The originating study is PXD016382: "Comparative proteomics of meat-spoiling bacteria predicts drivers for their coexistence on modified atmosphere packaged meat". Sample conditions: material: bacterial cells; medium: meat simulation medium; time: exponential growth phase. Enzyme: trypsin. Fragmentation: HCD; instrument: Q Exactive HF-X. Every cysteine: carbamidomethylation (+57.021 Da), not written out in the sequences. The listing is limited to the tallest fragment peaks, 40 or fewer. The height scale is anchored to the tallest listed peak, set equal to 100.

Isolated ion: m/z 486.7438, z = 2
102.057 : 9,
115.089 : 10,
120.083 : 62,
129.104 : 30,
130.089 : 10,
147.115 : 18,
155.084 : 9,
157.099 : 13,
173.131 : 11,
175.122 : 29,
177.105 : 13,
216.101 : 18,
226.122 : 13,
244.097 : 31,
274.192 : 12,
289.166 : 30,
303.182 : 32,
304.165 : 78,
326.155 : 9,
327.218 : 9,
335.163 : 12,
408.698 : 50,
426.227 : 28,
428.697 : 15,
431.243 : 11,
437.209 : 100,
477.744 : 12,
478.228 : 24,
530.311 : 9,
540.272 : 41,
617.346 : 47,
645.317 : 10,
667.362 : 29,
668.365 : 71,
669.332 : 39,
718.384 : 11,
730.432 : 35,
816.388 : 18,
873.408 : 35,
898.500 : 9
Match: VGFENHGGR [99%]
Mass error: +16.1 ppm | Explained intensity: 53% | Cleavages seen: 7 of 8 | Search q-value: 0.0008 | Taxon: Brochothrix thermosphacta | Observed mass: 971.473 Da | Residues the ladder does not order: none
Explained peaks: 102.06: E immonium, 120.08: F immonium, 129.10: a2, 157.10: b2, 175.12: y1, 216.10: internal-EN-CO, 244.10: internal-EN, 289.17: y3, 326.16: y6-H2O²⁺, 335.16: y6²⁺, 408.70: y7²⁺, 426.23: y4, 428.70: y8-NH3²⁺, 437.21: y8²⁺, 478.23: precursor-NH3²⁺, 540.27: y5, 816.39: y7, 873.41: y8